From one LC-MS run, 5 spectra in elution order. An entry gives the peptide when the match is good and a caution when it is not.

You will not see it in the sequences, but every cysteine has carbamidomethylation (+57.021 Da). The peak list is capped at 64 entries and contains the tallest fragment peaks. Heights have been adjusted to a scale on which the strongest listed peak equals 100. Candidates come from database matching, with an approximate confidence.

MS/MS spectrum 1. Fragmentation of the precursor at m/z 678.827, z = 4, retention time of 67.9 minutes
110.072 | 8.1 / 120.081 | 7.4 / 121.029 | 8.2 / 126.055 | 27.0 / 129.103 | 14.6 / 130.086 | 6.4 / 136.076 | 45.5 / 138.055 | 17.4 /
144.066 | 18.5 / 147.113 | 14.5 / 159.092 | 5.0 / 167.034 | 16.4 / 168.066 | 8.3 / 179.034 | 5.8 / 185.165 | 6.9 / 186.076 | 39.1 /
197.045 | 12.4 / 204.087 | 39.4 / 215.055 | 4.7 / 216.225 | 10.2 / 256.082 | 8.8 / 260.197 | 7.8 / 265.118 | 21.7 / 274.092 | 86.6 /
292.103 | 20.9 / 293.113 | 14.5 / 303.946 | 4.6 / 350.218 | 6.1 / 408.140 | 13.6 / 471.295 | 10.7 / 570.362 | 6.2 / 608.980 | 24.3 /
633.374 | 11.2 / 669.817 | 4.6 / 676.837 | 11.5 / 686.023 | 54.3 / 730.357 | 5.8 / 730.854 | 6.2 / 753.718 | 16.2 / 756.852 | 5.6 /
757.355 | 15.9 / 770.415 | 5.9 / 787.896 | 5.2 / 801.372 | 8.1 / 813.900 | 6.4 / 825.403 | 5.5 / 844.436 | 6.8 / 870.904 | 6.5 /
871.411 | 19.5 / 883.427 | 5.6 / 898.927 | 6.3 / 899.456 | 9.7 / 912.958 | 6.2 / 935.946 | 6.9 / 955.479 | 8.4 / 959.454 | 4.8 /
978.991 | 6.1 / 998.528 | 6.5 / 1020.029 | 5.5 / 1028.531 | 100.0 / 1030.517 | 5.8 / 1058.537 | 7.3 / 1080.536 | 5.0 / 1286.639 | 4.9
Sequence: VSEARPSTMVVEHPEFLK + O-linked sugar of composition HexNAc1Hex1NeuAc1 (+656.228 Da) (site open) (prob. 0.90)
Assigned peaks:
110.072 | 8.1 (imm H) / 120.081 | 7.4 (imm F) / 121.029 | 8.2 (?) / 126.055 | 27.0 (?) / 129.103 | 14.6 (y_1-H2O) / 130.086 | 6.4 (y_1-NH3) / 136.076 | 45.5 (?) / 138.055 | 17.4 (ox HexNAc fragment) /
144.066 | 18.5 (ox HexNAc fragment) / 147.113 | 14.5 (y_1) / 159.092 | 5.0 (?) / 167.034 | 16.4 (?) / 168.066 | 8.3 (ox HexNAc-2H2O) / 179.034 | 5.8 (?) / 185.165 | 6.9 (?) / 186.076 | 39.1 (ox HexNAc-H2O) /
197.045 | 12.4 (?) / 204.087 | 39.4 (ox HexNAc) / 215.055 | 4.7 (?) / 216.225 | 10.2 (?) / 256.082 | 8.8 (?) / 260.197 | 7.8 (y_2) / 265.118 | 21.7 (?) / 274.092 | 86.6 (ox NeuAc-H2O) /
292.103 | 20.9 (ox NeuAc) / 293.113 | 14.5 (?) / 303.946 | 4.6 (?) / 350.218 | 6.1 (?) / 408.140 | 13.6 (?) / 471.295 | 10.7 (?) / 570.362 | 6.2 (?) / 608.980 | 24.3 (?) /
633.374 | 11.2 (?) / 669.817 | 4.6 (?) / 676.837 | 11.5 (?) / 686.023 | 54.3 (Y0 3+) / 730.357 | 5.8 (?) / 730.854 | 6.2 (?) / 753.718 | 16.2 (Y1 3+) / 756.852 | 5.6 (?) /
757.355 | 15.9 (?) / 770.415 | 5.9 (y_6) / 787.896 | 5.2 (?) / 801.372 | 8.1 (?) / 813.900 | 6.4 (?) / 825.403 | 5.5 (b_15 2+) / 844.436 | 6.8 (?) / 870.904 | 6.5 (?) /
871.411 | 19.5 (?) / 883.427 | 5.6 (?) / 898.927 | 6.3 (b_16 2+) / 899.456 | 9.7 (y_7) / 912.958 | 6.2 (?) / 935.946 | 6.9 (?) / 955.479 | 8.4 (b_17 2+) / 959.454 | 4.8 (b_9) /
978.991 | 6.1 (y_17 2+) / 998.528 | 6.5 (y_8) / 1020.029 | 5.5 (?) / 1028.531 | 100.0 (Y0 2+) / 1030.517 | 5.8 (?) / 1058.537 | 7.3 (b_10) / 1080.536 | 5.0 (?) / 1286.639 | 4.9 (b_12)

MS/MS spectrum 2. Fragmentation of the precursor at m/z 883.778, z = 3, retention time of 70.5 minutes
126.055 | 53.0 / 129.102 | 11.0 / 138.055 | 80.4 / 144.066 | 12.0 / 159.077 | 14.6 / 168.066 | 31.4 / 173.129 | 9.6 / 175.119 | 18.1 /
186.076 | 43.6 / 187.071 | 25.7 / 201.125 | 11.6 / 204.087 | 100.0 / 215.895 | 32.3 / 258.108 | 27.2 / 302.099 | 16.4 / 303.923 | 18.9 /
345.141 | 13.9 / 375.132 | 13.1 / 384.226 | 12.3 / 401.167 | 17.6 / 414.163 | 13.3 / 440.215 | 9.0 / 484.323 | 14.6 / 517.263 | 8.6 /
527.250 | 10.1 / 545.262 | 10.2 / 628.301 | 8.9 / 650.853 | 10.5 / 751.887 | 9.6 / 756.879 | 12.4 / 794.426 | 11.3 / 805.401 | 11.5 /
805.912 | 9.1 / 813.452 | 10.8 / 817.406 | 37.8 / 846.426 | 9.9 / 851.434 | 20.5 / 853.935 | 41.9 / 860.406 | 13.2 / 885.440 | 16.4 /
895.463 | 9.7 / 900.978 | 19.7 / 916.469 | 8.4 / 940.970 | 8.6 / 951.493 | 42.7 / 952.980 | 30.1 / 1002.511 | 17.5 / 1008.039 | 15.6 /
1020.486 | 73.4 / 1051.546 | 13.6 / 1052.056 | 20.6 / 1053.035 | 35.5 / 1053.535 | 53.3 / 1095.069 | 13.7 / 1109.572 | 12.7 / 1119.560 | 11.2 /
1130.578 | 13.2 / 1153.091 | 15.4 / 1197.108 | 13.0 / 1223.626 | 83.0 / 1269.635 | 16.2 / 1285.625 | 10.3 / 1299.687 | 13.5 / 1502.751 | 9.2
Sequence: ADASSLTVDVTSPASKVPTTVEDR with O-linked sugar of composition HexNAc1 (+203.079 Da) (unlocalised) (prob. 0.90)
Assigned peaks:
126.055 | 53.0 (?) / 129.102 | 11.0 (?) / 138.055 | 80.4 (ox HexNAc fragment) / 144.066 | 12.0 (ox HexNAc fragment) / 159.077 | 14.6 (a_2) / 168.066 | 31.4 (ox HexNAc-2H2O) / 173.129 | 9.6 (internal-SL-CO) / 175.119 | 18.1 (y_1) /
186.076 | 43.6 (ox HexNAc-H2O) / 187.071 | 25.7 (b_2) / 201.125 | 11.6 (internal-SL) / 204.087 | 100.0 (ox HexNAc) / 215.895 | 32.3 (?) / 258.108 | 27.2 (b_3) / 302.099 | 16.4 (?) / 303.923 | 18.9 (?) /
345.141 | 13.9 (b_4) / 375.132 | 13.1 (?) / 384.226 | 12.3 (internal-PASK) / 401.167 | 17.6 (?) / 414.163 | 13.3 (b_5-H2O) / 440.215 | 9.0 (?) / 484.323 | 14.6 (?) / 517.263 | 8.6 (a_6) /
527.250 | 10.1 (b_6-H2O) / 545.262 | 10.2 (b_6) / 628.301 | 8.9 (b_7-H2O) / 650.853 | 10.5 (?) / 751.887 | 9.6 (?) / 756.879 | 12.4 (b_16-H2O 2+) / 794.426 | 11.3 (?) / 805.401 | 11.5 (?) /
805.912 | 9.1 (?) / 813.452 | 10.8 (?) / 817.406 | 37.8 (y_7) / 846.426 | 9.9 (?) / 851.434 | 20.5 (y_16 2+) / 853.935 | 41.9 (?) / 860.406 | 13.2 (b_9) / 885.440 | 16.4 (?) /
895.463 | 9.7 (?) / 900.978 | 19.7 (y_17 2+) / 916.469 | 8.4 (y_8) / 940.970 | 8.6 (?) / 951.493 | 42.7 (y_18 2+) / 952.980 | 30.1 (?) / 1002.511 | 17.5 (?) / 1008.039 | 15.6 (y_19 2+) /
1020.486 | 73.4 (?) / 1051.546 | 13.6 (y_20 2+) / 1052.056 | 20.6 (y_20 2+ 13C) / 1053.035 | 35.5 (?) / 1053.535 | 53.3 (?) / 1095.069 | 13.7 (y_21 2+) / 1109.572 | 12.7 (?) / 1119.560 | 11.2 (?) /
1130.578 | 13.2 (y_22 2+) / 1153.091 | 15.4 (?) / 1197.108 | 13.0 (?) / 1223.626 | 83.0 (Y0 2+) / 1269.635 | 16.2 (?) / 1285.625 | 10.3 (?) / 1299.687 | 13.5 (y_12) / 1502.751 | 9.2 (?)

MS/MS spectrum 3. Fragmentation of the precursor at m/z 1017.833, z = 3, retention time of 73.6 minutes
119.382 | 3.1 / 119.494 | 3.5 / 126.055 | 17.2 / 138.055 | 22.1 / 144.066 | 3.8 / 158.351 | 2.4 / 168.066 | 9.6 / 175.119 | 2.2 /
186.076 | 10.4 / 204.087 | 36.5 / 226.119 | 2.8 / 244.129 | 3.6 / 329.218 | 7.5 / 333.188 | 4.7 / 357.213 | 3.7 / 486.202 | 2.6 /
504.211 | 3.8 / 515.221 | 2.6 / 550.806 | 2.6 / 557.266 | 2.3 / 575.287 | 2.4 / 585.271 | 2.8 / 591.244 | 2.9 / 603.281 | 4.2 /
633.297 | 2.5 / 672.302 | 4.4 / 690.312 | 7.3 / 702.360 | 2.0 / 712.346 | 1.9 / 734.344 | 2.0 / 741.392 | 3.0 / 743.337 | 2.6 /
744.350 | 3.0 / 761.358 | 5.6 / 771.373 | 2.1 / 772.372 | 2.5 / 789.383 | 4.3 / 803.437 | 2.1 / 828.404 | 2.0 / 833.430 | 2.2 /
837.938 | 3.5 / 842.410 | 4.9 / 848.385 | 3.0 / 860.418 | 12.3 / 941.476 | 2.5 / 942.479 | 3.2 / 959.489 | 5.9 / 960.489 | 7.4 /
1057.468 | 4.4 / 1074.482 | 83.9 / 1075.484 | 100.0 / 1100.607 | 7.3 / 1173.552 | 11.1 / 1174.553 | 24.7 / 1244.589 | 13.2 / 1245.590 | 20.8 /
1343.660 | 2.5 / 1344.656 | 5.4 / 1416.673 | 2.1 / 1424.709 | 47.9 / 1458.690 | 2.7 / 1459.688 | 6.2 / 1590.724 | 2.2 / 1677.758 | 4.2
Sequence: none found

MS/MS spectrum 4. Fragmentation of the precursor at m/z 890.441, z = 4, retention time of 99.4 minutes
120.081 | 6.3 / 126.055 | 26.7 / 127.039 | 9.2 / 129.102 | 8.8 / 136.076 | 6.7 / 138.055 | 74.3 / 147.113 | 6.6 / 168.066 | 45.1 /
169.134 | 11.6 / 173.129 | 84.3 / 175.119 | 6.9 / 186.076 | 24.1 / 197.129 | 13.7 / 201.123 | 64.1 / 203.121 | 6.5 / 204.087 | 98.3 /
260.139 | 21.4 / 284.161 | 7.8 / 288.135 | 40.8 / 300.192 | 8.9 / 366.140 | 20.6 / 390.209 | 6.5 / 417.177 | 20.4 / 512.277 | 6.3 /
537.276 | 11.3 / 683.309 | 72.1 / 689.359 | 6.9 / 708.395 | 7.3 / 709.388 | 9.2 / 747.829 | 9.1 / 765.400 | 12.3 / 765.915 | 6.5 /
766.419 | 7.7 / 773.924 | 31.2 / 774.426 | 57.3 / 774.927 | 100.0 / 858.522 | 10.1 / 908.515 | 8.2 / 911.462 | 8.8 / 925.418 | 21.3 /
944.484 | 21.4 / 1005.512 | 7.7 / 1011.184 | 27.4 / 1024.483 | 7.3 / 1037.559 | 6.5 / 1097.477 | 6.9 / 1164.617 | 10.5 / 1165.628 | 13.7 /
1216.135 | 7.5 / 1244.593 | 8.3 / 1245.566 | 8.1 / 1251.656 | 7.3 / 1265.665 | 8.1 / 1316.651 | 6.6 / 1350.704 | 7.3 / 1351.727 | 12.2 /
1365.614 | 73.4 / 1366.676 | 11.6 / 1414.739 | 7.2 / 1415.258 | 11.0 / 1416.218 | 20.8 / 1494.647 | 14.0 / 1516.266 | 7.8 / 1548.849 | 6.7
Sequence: none found

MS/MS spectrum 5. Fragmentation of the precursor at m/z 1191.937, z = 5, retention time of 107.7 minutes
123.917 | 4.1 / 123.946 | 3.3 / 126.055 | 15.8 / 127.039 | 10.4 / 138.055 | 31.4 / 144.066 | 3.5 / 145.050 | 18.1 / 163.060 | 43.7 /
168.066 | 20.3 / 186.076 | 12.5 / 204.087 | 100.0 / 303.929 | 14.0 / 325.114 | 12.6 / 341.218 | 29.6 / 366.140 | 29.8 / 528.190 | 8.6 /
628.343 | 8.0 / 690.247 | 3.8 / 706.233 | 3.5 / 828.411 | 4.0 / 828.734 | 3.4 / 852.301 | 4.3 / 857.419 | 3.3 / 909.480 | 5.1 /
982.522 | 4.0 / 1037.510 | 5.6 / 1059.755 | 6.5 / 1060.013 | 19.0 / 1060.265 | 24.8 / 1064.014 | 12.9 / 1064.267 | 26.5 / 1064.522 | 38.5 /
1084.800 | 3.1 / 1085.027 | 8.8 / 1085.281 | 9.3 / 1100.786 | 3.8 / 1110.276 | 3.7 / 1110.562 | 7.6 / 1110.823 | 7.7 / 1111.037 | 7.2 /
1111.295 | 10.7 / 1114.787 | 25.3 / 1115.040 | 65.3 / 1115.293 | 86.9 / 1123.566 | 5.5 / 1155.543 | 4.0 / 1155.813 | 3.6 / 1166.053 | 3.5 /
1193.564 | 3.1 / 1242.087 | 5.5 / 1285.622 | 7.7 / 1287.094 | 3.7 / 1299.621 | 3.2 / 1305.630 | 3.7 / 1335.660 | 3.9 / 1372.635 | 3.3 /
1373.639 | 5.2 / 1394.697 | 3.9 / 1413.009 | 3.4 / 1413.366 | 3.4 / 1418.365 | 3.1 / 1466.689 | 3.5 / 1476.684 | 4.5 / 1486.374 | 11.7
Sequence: none found

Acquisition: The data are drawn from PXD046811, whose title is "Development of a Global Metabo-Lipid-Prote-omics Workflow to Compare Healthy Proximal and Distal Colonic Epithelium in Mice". Sample source (organism): Mus musculus. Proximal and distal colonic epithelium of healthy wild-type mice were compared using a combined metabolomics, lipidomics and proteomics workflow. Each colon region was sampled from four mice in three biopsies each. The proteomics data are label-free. Recorded for this sample: genotype: wild type; health: healthy. For digestion, trypsin was used. Instrument = Q Exactive HF-X; fragmentation = HCD.